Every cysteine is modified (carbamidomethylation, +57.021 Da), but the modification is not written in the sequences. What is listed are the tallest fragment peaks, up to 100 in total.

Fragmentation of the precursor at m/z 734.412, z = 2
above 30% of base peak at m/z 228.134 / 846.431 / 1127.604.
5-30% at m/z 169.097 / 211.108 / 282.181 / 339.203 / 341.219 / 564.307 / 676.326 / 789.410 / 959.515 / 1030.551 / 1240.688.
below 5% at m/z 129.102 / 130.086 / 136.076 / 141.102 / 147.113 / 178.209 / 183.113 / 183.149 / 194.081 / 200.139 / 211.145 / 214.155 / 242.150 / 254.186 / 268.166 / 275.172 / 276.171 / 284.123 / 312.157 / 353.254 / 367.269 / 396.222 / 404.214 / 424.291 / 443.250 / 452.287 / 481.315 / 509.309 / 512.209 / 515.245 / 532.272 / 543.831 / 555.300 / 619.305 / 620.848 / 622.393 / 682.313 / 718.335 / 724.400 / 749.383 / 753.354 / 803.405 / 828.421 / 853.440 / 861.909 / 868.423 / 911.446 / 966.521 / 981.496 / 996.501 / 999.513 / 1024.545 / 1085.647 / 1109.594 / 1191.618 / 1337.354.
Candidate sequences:
#1 VQIPAIGIGSQEGAK, confident
Mods: none
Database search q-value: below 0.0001
From protein: Alpha/beta hydrolase fold protein (Fjoh_3105, A5FF96)
Protein positions: 235-249
Organism: Flavobacterium johnsoniae
Order not fixed by the main ion series: V1-Q2, G13-A14
What each peak is:
- y1-H2O, 129.10
- y1-NH3, 130.09
- internal PA-CO, 141.10
- y1, 147.11
- internal PA, 169.10
- internal IP-CO, 183.15
- a2, 200.14
- b2-NH3, 211.11
- internal IP, 211.15
- internal QI-CO, 214.16
- b2, 228.13
- internal QI, 242.15
- y3, 275.17
- internal IPA, 282.18
- internal QIP, 339.20
- b3, 341.22
- y4, 404.21
- internal PAIGI, 452.29
- a5, 481.32
- b5, 509.31
- y5-NH3, 515.25
- y5, 532.27
- y12-H2O^2, 555.30
- y12^2, 564.31
- y6, 619.31
- y13^2, 620.85
- b6, 622.39
- y7, 676.33
- y8, 789.41
- y9-H2O, 828.42
- y9, 846.43
- y10, 959.52
- y11, 1030.55
- y12-H2O, 1109.59
- y12, 1127.60
- y13, 1240.69

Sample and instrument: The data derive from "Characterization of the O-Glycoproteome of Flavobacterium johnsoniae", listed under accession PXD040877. This one is from Flavobacterium johnsoniae UW101. Sample details: strain: UW101; extract: SDS-PAGE gel bands, trypsin digest. Proteins were cut into peptides with trypsin. Spectra were acquired on Orbitrap Fusion Lumos.